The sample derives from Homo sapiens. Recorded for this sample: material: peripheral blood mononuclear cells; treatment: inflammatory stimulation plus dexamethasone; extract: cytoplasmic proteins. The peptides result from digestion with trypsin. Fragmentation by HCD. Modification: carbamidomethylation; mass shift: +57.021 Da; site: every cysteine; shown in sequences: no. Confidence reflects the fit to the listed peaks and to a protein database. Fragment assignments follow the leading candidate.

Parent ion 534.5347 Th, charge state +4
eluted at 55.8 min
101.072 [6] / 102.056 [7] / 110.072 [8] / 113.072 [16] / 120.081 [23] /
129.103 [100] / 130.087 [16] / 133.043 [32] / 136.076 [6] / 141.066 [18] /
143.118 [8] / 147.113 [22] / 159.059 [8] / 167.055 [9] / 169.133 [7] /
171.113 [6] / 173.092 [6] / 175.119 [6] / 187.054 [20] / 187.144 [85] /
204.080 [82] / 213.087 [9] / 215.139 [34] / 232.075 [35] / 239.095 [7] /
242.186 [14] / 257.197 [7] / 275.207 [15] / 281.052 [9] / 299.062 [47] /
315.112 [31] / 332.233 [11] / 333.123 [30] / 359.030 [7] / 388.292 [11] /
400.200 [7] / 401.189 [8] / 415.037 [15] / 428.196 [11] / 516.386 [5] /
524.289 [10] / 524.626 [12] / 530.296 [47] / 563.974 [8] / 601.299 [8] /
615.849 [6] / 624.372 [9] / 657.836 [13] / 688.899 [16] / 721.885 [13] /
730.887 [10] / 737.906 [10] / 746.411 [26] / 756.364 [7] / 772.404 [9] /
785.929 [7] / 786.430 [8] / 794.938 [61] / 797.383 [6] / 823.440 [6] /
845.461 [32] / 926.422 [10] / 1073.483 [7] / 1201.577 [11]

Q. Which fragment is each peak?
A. 147.11: y1, 275.21: y2, 388.29: y3, 516.39: y4, 332.23: y5++, 624.37: y10++, 688.90: y11++, 746.41: y12++, 794.94: y13++, 530.30: y13+++, 845.46: y14++, 563.97: y14+++, 232.08: b2, 333.12: b3, 129.10: y1-H2O, 130.09: y1-NH3, 257.20: y2-H2O, 737.91: y12-NH3++, 785.93: y13-H2O++, 786.43: y13-NH3++, 315.11: b3-H2O, 428.20: b4-H2O, 133.04: a1, 204.08: a2, 173.09: AT internal, 187.14: TI-CO internal, 213.09: PD internal, 215.14: TI internal, 242.19: KL internal, 102.06: Imm-E, 120.08: Imm-F

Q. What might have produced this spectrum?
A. CATITPDEARVEEFKLKK - 0.99

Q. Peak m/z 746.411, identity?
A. Peak m/z 746.411 -> y12++: the last 12 residues (DEARVEEFKLKK), charge 2+.

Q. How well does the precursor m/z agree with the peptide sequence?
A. Since the calculated m/z is 534.5346, the error works out to +0.2 ppm.

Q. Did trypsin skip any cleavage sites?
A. 3 left uncut: after R10, K15 and K17.

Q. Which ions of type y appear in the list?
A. y1, y2, y3, y4, y5, y10, y11, y12, y13 and y14.